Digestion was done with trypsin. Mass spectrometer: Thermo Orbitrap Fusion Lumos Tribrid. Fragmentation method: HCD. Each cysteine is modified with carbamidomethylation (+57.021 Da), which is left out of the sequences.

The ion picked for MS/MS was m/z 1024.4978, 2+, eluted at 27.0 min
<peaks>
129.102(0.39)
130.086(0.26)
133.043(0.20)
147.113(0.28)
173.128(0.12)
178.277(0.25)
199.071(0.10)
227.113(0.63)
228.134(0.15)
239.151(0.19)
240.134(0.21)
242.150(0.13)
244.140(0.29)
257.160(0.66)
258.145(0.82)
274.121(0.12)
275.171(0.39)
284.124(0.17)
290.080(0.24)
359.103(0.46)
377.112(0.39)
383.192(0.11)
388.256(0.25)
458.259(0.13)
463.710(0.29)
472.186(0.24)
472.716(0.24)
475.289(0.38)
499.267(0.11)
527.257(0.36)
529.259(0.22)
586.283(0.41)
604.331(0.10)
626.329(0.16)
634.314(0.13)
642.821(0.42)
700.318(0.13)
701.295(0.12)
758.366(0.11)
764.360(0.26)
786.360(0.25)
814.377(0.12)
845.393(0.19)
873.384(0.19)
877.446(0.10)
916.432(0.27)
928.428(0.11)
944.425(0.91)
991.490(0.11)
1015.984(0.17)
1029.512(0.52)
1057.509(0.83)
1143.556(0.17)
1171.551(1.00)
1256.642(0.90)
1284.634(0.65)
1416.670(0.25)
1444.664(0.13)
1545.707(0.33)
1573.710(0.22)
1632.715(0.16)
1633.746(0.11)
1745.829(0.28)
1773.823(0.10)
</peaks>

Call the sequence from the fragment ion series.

A precursor at m/z 1024.4978 with charge 2+ means a neutral mass of 2046.981 Da.

y ions, from the C-terminus, starting at water plus a proton (19.018):
y1 147.113: +128.095 = K
y2 275.171: +128.058 = Q
y3 388.256: +113.085 = L/I
y4 475.289: +87.033 = S
y5 604.331: +129.042 = E
y6 764.360: +160.029 = C(+57.02)
y7 877.446: +113.086 = L/I
y8 991.490: +114.044 = N
Mass difference, last y ion to MH+: 1056.50 = a gap (residues unknown)

b fragments, read from the N-terminus, starting with one proton (1.007):
b2 244.140: +243.133 = a gap, perhaps D + K, or R + S
b? 527.257: +283.117 = a gap, perhaps P + W
b? 626.329: +99.072 = V
b? 786.360: +160.031 = C(+57.02)
b? 873.384: +87.024 = S
b? 944.425: +71.041 = A
b? 1057.509: +113.084 = L/I
b? 1171.551: +114.042 = N
b? 1284.634: +113.083 = L/I
b? 1444.664: +160.030 = C(+57.02)
b? 1573.710: +129.046 = E
b? 1773.823: +200.113 = a gap, perhaps L/I + S, or T + V
Delta mass, final b ion to full peptide (MH+ minus water): 256.15 = a gap, perhaps K + Q

Combined: (243.133 Da)(283.117 Da)VCSALNLCESLQK. These steps give only the mass of each gap. Mass does not tell L from I, so L stands for either.

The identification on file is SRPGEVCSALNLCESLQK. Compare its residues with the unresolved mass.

Gap 243.133 -> SR (243.133)
Gap 283.117 -> PGE (283.117)
Whole peptide: calculated 2046.983 Da, measured 2046.981.

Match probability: 99%
Marked peaks:
mz,ion
129.102,y1-H2O
130.086,y1-NH3
133.043,imm. C(cam)
147.113,y1
227.113,b2-NH3
228.134,LN internal
242.150,LQ internal
244.140,b2
257.160,y2-H2O
258.145,y2-NH3
274.121,LC internal
275.171,y2
284.124,PGE internal
290.080,CE internal
359.103,CES-H2O internal
377.112,CES internal
383.192,PGEV internal
388.256,y3
458.259,y4-NH3
463.710,b9-H2O++
472.716,b9++
475.289,y4
527.257,b5
529.259,b10++
586.283,b11++
604.331,y5
626.329,b6
634.314,b12-NH3++
642.821,b12++
758.366,a7
764.360,y6
786.360,b7
845.393,y15-H2O++
873.384,b8
877.446,y7
916.432,a9
944.425,b9
991.490,y8
1015.984,parent-NH3++
1029.512,a10
1057.509,b10
1143.556,a11
1171.551,b11
1256.642,a12
1284.634,b12
1416.670,a13
1444.664,b13
1545.707,a14
1573.710,b14
1633.746,y14-NH3
1745.829,a16
1773.823,b16